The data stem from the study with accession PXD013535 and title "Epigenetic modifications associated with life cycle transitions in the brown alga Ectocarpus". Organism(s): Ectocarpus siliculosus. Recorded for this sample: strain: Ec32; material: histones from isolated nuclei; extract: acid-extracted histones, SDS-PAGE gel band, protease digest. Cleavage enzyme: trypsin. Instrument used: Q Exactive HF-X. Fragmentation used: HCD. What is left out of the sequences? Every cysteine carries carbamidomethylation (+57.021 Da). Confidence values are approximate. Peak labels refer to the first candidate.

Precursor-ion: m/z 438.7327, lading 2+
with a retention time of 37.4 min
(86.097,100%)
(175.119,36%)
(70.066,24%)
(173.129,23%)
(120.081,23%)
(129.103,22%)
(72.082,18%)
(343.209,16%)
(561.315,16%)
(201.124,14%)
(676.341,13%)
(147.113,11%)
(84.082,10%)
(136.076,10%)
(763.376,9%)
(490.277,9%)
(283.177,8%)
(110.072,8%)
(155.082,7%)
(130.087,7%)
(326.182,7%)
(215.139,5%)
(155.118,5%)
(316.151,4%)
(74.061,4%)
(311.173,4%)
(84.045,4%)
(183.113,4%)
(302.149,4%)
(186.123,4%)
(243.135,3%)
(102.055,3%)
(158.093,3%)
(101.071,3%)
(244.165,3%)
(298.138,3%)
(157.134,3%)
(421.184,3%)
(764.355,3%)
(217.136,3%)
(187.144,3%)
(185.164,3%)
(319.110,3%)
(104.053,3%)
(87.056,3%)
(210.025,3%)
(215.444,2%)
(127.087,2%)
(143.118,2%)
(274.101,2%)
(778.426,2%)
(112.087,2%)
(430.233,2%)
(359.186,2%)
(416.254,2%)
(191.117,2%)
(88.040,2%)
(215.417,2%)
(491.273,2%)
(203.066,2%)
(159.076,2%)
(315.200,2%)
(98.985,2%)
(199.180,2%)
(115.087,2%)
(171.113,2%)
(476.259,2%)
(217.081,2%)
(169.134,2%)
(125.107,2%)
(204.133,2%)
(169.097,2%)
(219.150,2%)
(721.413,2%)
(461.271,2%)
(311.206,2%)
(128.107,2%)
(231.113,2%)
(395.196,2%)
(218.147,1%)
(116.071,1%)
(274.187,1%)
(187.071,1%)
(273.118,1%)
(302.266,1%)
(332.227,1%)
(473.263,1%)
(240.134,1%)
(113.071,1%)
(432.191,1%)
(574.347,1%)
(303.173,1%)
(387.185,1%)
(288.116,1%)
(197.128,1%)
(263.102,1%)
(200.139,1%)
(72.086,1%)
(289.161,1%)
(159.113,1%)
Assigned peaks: 175.119 [y1], 343.209 [y3], 490.277 [y4], 561.315 [y5], 676.341 [y6], 763.376 [y7], 201.124 [b2], 316.151 [b3], 387.185 [b4], 158.093 [y1-NH3], 326.182 [y3-NH3], 183.113 [b2-H2O], 298.138 [b3-H2O], 173.129 [a2], 159.076 [int. DA-CO], 169.097 [int. PA], 187.071 [int. DA], 203.066 [int. SD], 274.101 [int. SDA], 70.066 [imm. P], 86.097 [imm. L/I], 88.040 [imm. D], 112.087 [imm. R-NH3], 120.081 [imm. F]
Top hit: LSDAFPAR (confidence 99%)
PTMs: none
Precursor error: +0.8 ppm
Intensity explained: 56%
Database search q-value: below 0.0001
From protein: Uncharacterized protein (Esi_0016_0182, D7FLN9)